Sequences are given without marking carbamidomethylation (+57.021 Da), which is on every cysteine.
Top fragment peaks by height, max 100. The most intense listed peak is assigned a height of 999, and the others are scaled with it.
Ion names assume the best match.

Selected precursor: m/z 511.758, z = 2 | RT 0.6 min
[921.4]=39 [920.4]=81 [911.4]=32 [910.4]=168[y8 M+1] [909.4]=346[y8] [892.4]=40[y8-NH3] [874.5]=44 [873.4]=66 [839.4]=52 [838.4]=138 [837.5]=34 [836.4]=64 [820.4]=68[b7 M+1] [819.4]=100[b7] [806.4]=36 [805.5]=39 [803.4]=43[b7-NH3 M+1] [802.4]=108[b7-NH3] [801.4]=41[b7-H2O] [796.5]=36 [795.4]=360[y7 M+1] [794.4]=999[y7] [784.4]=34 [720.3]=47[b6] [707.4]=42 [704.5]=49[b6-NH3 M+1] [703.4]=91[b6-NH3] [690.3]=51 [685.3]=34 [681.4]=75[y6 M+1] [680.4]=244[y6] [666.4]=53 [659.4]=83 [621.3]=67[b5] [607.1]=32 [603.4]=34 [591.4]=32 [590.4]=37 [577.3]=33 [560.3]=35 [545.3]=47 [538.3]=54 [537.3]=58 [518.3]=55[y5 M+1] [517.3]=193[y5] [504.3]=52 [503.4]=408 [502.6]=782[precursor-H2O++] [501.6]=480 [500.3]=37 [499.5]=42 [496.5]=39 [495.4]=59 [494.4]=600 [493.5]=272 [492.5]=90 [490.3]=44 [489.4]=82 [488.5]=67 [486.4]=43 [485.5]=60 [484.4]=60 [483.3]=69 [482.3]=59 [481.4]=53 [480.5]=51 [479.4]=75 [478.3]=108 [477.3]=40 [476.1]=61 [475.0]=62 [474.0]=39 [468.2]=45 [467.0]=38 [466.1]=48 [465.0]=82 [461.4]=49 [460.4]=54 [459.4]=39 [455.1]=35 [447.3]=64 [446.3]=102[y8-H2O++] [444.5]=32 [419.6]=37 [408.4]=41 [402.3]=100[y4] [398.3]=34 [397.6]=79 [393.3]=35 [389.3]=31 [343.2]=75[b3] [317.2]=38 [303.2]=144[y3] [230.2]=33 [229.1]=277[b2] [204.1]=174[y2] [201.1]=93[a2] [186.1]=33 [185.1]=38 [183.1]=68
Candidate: IDNYDVVGK (near certain, 99%)
Modified residues: none
Chemical formula: C45H71N11O16
Calculated mass: 1021.5080 Da
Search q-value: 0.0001
Measured neutral mass: 1021.501 Da
Order not fixed by the main ion series: G8-K9

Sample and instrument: The proteins were cleaved with trypsin. Spectra were acquired on LTQ Orbitrap Velos. Low-resolution MS/MS; allow 0.5 m/z on fragment masses.